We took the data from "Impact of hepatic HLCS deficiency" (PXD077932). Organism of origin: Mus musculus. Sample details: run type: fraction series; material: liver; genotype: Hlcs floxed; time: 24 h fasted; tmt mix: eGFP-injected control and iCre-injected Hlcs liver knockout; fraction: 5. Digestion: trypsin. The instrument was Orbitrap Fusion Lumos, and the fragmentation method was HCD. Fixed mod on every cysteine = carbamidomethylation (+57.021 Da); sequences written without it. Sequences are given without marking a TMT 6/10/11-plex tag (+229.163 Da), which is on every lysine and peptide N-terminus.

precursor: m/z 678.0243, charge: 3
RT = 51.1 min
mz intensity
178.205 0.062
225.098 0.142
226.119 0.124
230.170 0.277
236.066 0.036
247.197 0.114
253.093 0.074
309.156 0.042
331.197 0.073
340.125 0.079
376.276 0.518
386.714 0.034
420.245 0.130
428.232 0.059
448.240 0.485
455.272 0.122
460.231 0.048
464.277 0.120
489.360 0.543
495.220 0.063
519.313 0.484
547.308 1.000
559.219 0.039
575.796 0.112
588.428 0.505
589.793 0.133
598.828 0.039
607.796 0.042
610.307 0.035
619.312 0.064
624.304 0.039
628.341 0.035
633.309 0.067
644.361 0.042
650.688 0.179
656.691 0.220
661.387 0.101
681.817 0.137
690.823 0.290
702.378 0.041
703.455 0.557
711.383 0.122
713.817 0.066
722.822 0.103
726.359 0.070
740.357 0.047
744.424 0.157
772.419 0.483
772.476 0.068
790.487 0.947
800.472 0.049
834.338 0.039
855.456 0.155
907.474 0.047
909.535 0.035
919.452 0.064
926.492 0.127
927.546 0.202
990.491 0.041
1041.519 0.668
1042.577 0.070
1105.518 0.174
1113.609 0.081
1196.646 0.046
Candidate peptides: {"W(+31.99)VPQM(+15.99)ADHSDVLK": "good"}
Modified residues: dioxidation on W1 and oxidation on M5
Chemical formula: C84[13C]8H144N20[15N]2O27S
Calculated mass: 2031.0501 Da
Explained intensity: 80%
From protein: Hydroxymethylglutaryl-CoA lyase, mitochondrial (Hmgcl, P38060)
Precursor neutral mass: 2031.051 Da
Peak identities:
225.098	int. HS
226.119	int. PQ
230.170	cleaved tag
253.093	int. DH
340.125	int. DHS
376.276	y1
420.245	a1
448.240	b1
455.272	y6-18^2+
464.277	y6^2+
489.360	y2
519.313	a2
547.308	b2
559.219	int. PQM(+15.99)AD
588.428	y3
644.361	b3
656.691	p-64^3+
703.455	y4
713.817	b10-18^2+
722.822	b10^2+
744.424	a4
772.419	b4
772.476	y5-18
790.487	y5
855.456	b5-64
909.535	y6-18
919.452	b5
926.492	b6-64
927.546	y6
990.491	b6
1041.519	b7-64
1042.577	y7
1105.518	b7
1113.609	y8
1196.646	y9-64